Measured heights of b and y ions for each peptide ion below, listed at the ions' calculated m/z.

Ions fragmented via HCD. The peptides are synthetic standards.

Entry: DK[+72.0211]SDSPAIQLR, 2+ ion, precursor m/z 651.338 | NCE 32
986.5266 | 100 <y9+>
697.4355 | 52 <y6+>
316.1503 | 49 <b2+>
784.4676 | 46 <y7+>
175.1190 | 29 <y1+>
899.4945 | 23 <y8+>
288.2030 | 21 <y2+>
403.1823 | 20 <b3+>
416.2616 | 17 <y3+>
600.3828 | 9 <y5+>
518.2093 | 6 <b4+>
529.3456 | 6 <y4+>
605.2413 | 4 <b5+>
886.4153 | 1 <b8+>
392.7374 | 1 <y7++>
349.2214 | 1 <y6++>
702.2941 | 1 <b6+>

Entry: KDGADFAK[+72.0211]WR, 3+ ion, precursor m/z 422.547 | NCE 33
175.1190 | 100 <y1+>
561.3143 | 83 <y3+>
361.1983 | 58 <y2+>
632.3514 | 47 <y4+>
487.2147 | 40 <b5+>
634.2831 | 28 <b6+>
244.1292 | 8 <b2+>
372.1878 | 7 <b4+>
281.1608 | 7 <y3++>
705.3203 | 3 <b7+>

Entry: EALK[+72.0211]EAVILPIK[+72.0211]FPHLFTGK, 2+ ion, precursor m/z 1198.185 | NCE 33
1356.7675 | 100 <y11+>
799.4461 | 89 <y7+>
1469.8514 | 41 <y12+>
813.4352 | 32 <b7+>
514.2871 | 32 <b4+>
1582.9355 | 29 <y13+>
946.5145 | 26 <y8+>
714.3668 | 25 <b6+>
643.3297 | 19 <b5+>
1146.6306 | 18 <y9+>
147.1128 | 11 <y1+>
201.0870 | 9 <b2+>
926.5193 | 9 <b8+>
204.1343 | 7 <y2+>

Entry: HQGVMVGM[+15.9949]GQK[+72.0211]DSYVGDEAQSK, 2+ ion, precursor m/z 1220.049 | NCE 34
266.1248 | 100 <b2+>
734.3315 | 87 <y7+>
652.3235 | 72 <b6+>
433.2405 | 57 <y4+>
422.2146 | 51 <b4+>
562.2831 | 50 <y5+>
833.4000 | 50 <y8+>
234.1448 | 42 <y2+>
553.2551 | 40 <b5+>
1083.4952 | 39 <y10+>
362.2034 | 37 <y3+>
323.1462 | 32 <b3+>
677.3101 | 21 <y6+>
1198.5222 | 21 <y11+>
147.1128 | 19 <y1+>
996.4633 | 18 <y9+>
1398.6383 | 14 <y12+>
1583.7184 | 14 <y14+>
1241.5765 | 12 <b11+>

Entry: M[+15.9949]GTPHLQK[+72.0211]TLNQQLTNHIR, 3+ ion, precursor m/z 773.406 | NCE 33
753.4366 | 100 <y6+>
640.3525 | 94 <y5+>
881.4952 | 76 <y7+>
1123.5967 | 69 <y9+>
205.0641 | 50 <b2+>
1009.5538 | 44 <y8+>
539.3049 | 32 <y4+>
175.1190 | 31 <y1+>
781.3661 | 26 <b7+>
981.4822 | 26 <b8+>
1082.5299 | 24 <b9+>
288.2030 | 22 <y2+>
1007.0530 | 21 <y16++>
425.2619 | 21 <y3+>
491.2448 | 20 <b8++>
541.7686 | 19 <b9++>
1236.6808 | 17 <y10+>
306.1118 | 17 <b3+>
1195.6140 | 15 <b10+>
653.3076 | 13 <b6+>
1309.6569 | 12 <b11+>
719.3614 | 12 <b12++>
1337.7284 | 12 <y11+>
540.2235 | 11 <b5+>
562.3020 | 9 <y9++>
377.2219 | 7 <y6++>
655.3321 | 6 <b11++>
783.3907 | 5 <b13++>
958.5267 | 5 <y15++>
320.6799 | 5 <y5++>
1537.8445 | 4 <y12+>
1437.7155 | 4 <b12+>
889.9972 | 4 <y14++>
1665.9031 | 3 <y13+>
598.3106 | 3 <b10++>
618.8440 | 3 <y10++>
769.4259 | 3 <y12++>
441.2512 | 2 <y7++>
1778.9872 | 2 <y14+>
270.1561 | 2 <y4++>
833.4552 | 2 <y13++>
213.1346 | 2 <y3++>
669.3679 | 2 <y11++>
505.2805 | 2 <y8++>
1086.0876 | 1 <y18++>
1016.0074 | 1 <b17++>
391.1867 | 1 <b7++>

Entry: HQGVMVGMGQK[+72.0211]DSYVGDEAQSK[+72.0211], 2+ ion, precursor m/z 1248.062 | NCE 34
806.3527 | 100 <y7+>
266.1248 | 88 <b2+>
422.2146 | 70 <b4+>
652.3235 | 58 <b6+>
553.2551 | 57 <b5+>
110.0706 | 50 <imm. H>
905.4211 | 42 <y8+>
1155.5165 | 38 <y10+>
323.1462 | 24 <b3+>
840.3855 | 21 <b8+>
1025.4656 | 21 <b10+>
1340.6085 | 20 <b12+>
709.3450 | 18 <b7+>

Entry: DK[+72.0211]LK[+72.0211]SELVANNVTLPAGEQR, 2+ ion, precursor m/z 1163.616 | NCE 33
657.3315 | 100 <y6+>
1269.6545 | 43 <y12+>
316.1503 | 37 <b2+>
429.2344 | 22 <b3+>
871.4632 | 21 <y8+>
1198.6174 | 19 <y11+>
1368.7230 | 18 <y13+>
770.4155 | 17 <y7+>
1084.5746 | 11 <y10+>
1697.8817 | 10 <y16+>
629.3505 | 10 <b4+>
970.5316 | 9 <y9+>
175.1190 | 9 <y1+>
303.1775 | 9 <y2+>
958.5092 | 7 <b7+>
1481.8070 | 7 <y14+>
489.2416 | 6 <y4+>
1610.8496 | 5 <y15+>
845.4251 | 5 <b6+>
560.2787 | 4 <y5+>